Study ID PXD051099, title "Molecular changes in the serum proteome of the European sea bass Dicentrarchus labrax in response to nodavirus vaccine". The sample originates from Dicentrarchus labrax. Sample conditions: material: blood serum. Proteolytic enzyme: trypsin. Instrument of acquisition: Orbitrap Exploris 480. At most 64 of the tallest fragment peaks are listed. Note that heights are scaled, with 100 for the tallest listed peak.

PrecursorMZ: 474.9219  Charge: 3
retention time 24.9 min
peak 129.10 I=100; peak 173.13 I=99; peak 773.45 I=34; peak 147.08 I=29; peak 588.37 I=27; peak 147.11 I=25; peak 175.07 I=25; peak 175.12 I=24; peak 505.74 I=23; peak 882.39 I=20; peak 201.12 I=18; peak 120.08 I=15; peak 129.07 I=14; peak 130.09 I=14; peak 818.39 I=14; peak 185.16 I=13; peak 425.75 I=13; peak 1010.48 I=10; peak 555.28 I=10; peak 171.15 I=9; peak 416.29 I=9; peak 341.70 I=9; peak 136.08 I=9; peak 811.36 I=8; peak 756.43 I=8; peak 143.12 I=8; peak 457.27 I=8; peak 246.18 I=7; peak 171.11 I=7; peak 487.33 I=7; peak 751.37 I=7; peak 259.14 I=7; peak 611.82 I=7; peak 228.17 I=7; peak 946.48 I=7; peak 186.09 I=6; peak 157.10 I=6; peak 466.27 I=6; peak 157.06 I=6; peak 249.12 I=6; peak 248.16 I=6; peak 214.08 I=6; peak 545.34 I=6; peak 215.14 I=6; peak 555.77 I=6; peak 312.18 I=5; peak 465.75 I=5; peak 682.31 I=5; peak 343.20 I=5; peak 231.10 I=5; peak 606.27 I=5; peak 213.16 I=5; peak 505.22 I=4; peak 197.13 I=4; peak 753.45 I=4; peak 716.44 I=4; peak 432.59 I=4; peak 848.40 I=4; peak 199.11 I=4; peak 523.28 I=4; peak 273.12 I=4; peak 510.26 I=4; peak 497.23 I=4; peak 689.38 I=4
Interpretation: SLIVKAEGTEM(ox)TK - firm
Modifications: oxidation on M11 | Elemental formula: C60H107N15O22S | Intensity explained: 46% | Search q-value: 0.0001 | Order not fixed by the main ion series: S1-L2, G8-M11
Peak assignments: {"y1": 147.11, "y2": 248.16, "y6": 682.31, "y7": 811.36, "y8": 882.39, "y9": 1010.48, "y9 2+": 505.74, "y10 2+": 555.28, "y11 2+": 611.82, "b2": 201.12, "y1-H2O": 129.10, "y1-NH3": 130.09, "y8-CH4SO": 818.39, "y9-NH3 2+": 497.23, "y10-CH4SO 2+": 523.28, "a2": 173.13}